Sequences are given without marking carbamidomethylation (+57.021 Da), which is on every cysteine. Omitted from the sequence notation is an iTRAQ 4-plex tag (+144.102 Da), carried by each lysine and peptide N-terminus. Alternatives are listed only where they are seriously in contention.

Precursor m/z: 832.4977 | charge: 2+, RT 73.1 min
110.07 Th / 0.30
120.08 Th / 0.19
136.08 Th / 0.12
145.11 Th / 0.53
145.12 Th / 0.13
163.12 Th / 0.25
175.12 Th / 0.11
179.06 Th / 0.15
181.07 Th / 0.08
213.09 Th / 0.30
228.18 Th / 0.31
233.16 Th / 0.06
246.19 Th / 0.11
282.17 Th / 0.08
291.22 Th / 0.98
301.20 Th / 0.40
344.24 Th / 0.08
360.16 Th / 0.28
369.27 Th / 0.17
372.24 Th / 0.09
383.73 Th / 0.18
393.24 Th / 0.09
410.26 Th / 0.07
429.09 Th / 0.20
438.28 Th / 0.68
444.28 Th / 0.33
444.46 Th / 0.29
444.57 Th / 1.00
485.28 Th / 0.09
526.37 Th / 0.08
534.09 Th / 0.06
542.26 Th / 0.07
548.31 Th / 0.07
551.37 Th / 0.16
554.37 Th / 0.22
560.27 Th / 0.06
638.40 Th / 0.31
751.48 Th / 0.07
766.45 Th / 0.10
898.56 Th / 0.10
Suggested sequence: HKPDFISLFK [0.99]
Modifications: only the fixed ones
Chemical formula: C72[13C]9H126N17[15N]3O17
Monoisotopic mass: 1662.9823 Da
Cleavages seen: 8 of 9
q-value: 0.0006
Fragment annotation: y1 291.22 | y2 438.28 | y3 551.37 | y4 638.40 | y5 751.48 | y6 898.56 | b1 282.17 | b2 554.37 | b4 766.45 | b7-H2O 2+ 548.31 | a2 526.37 | internal PDF 360.16 | internal KPD 485.28 | internal PDFIS 560.27 | H immonium 110.07 | F immonium 120.08 | intact tag 145.11

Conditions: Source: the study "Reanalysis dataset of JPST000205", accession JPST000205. The biological source of the sample is Homo sapiens. Experimental condition: strain: HCT116; material: cells; health: colorectal cancer; itraq mix: metastatic clone (116, 117) vs non-metastatic parent clone (114, 115). Proteolysis was carried out with trypsin. Instrument of acquisition: LTQ Orbitrap Velos.